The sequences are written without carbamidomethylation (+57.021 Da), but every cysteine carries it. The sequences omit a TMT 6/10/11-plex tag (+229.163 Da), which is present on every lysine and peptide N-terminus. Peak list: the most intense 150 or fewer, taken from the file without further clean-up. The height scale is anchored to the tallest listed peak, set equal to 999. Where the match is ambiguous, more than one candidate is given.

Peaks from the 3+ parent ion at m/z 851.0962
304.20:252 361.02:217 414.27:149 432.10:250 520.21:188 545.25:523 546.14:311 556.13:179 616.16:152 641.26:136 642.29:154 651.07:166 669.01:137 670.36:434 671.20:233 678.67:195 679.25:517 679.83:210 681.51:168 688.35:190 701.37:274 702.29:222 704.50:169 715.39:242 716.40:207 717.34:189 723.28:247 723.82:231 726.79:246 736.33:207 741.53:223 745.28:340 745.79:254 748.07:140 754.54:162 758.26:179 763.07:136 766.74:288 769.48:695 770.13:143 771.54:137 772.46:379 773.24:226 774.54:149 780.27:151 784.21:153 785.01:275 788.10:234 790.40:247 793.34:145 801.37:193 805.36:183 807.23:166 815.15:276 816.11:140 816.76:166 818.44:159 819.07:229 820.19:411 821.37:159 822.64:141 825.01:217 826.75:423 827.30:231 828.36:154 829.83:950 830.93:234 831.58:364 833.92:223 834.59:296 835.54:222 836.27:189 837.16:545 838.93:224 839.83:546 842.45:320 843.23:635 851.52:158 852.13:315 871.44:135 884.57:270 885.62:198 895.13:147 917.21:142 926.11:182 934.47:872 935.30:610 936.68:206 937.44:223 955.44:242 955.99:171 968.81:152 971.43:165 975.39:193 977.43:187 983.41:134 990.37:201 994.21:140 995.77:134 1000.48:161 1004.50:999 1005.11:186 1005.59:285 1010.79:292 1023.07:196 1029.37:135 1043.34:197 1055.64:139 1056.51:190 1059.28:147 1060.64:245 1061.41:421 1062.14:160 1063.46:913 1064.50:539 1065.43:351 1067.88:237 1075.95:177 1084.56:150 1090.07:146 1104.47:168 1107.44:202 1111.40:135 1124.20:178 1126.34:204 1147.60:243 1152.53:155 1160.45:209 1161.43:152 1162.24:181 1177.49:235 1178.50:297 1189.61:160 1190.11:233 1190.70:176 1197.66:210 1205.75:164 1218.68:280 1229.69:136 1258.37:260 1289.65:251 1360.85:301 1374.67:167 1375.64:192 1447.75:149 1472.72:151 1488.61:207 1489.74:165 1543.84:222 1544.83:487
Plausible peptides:
1) MPSAVGYQPTLAEEM[Oxidation]GVLQER, probability 0.90
Mods: oxidation on M15
Chemical formula: C107[13C]4H180N27[15N]O36S2
Error: +0.3 ppm
Matched intensity: 14%
Cleavages seen: 8 of 20
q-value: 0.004
Source protein: ATP synthase subunit beta (atpD, P0ABB6)
Measured neutral mass: 2550.267 Da
Order taken from the database: M1-V5, Y7-Q8, P9-L11, A12-E13, E14-M15, G16-L18, E20-R21
Fragment matches: {"1063.46": "b(8)", "1064.50": "b(8) isotope", "545.25": "y(4) or b(3)", "772.46": "b(6)", "745.28": "y(13)++", "701.37": "y(6)", "304.20": "y(2)", "432.10": "y(3)", "1060.64": "b(18)++", "715.39": "b(5)", "1177.49": "y(10)", "788.10": "b(13)++", "1488.61": "y(13)", "977.43": "y(8)", "926.11": "b(15)++", "1374.67": "b(11)", "1489.74": "y(13) isotope"}

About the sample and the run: Taxonomy: Escherichia coli. DH5-alpha E. coli grown in LB, lysed, trypsin-digested, TMT-labelled and multiplexed with varying carrier proteome and BSA; analysed on Orbitrap Fusion by data-dependent MS2 or SPS-MS3 with real-time search. Enzyme: trypsin. Mass spectrometer Orbitrap Fusion, fragmentation CID. Low-resolution MS/MS; allow 0.5 m/z on fragment masses.